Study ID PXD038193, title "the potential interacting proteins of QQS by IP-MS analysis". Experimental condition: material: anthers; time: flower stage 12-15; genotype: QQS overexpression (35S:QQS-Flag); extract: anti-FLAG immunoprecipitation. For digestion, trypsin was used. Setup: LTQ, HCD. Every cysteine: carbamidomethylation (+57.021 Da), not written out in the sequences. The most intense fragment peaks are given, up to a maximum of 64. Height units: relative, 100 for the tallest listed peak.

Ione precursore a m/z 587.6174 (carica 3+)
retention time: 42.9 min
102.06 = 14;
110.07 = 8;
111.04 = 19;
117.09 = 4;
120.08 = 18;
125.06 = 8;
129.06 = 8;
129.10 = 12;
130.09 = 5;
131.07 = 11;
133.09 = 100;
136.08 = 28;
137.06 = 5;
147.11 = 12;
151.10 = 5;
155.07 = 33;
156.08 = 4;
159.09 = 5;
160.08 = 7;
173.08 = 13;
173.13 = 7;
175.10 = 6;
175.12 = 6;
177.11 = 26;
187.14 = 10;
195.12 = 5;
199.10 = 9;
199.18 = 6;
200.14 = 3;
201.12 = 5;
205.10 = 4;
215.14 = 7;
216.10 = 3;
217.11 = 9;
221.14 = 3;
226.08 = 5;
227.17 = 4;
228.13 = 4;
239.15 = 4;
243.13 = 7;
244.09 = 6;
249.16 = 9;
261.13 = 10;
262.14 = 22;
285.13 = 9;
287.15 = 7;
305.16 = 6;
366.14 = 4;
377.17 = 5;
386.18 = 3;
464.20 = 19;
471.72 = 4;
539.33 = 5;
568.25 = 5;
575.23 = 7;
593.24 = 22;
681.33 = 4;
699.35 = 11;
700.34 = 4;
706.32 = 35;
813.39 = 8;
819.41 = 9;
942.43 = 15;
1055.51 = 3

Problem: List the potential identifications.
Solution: FHTEALNELLESDDK
Estimated confidence: 0.99

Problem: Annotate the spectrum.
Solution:
y6	706.32
y2	262.14
y5	593.24
y4	464.20
F immonium	120.08
b8	942.43
E immonium	102.06
y1-H2O	129.10
y1	147.11
b6	699.35
b2	285.13
y7	819.41
b7	813.39
H immonium	110.07
y5-H2O	575.23
y3	377.17
b5-H2O	568.25
y1-NH3	130.09
b8++	471.72
b6-H2O	681.33
b9	1055.51
b3	386.18

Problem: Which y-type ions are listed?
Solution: y1, y2, y3, y4, y5, y6 and y7.

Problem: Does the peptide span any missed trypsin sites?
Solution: Zero missed sites.

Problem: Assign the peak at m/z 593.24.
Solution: It is y5 at m/z 593.24: the last 5 residues (ESDDK), charge 1+.

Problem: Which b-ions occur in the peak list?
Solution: b2, b3, b6, b7, b8 and b9.